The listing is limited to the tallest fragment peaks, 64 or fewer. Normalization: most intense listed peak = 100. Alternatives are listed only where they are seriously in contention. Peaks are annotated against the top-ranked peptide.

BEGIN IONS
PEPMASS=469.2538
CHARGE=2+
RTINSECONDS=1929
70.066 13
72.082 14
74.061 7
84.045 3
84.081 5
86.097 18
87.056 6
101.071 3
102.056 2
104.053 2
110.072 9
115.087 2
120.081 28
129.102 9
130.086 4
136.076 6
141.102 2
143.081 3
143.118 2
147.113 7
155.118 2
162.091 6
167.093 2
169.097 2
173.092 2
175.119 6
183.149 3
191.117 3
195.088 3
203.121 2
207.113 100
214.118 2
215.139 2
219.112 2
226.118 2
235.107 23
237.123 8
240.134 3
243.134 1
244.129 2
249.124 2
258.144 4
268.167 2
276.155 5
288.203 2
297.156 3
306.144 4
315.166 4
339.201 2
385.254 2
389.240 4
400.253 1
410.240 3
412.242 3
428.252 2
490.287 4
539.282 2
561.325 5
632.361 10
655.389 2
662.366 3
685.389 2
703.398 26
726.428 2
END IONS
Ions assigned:
147.113 y1 +K
276.155 y2 +E
389.240 y3 +L
490.287 y4 +T
561.325 y5 +A
632.361 y6 +A
703.398 y7 +A
235.107 b2 +SF
306.144 b3 +A
129.102 y1-H2O
130.086 y1-NH3
258.144 y2-H2O
685.389 y7-H2O
207.113 a2
115.087 internal AA-CO
143.081 internal AA
173.092 internal AT
191.117 internal FA-CO
214.118 internal AAA
215.139 internal TL
219.112 internal FA
226.118 internal AAT-H2O
243.134 internal LE
244.129 internal AAT
315.166 internal AAAT
74.061 immonium T
84.045 immonium E-H2O
84.081 immonium K-NH3
86.097 immonium L/I
102.056 immonium E
120.081 immonium F
Likeliest peptide: SFAAATLEK
Probability correct: 99%
Modified residues: none
Theoretical neutral mass: 936.4916 Da
Precursor error: +1.5 ppm
Explained intensity: 70%
Cleavages seen: 7 of 8
Taxon: Myxococcus xanthus
Precursor neutral mass: 936.493 Da
Stretches of unproven order: S1-F2

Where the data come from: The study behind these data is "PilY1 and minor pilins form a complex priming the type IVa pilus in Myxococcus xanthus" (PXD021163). Source organism: Myxococcus xanthus DK 1622. Recorded for this sample: strain: DK1622 derivative. Protease for the digest: trypsin. The measurements were made on Q Exactive.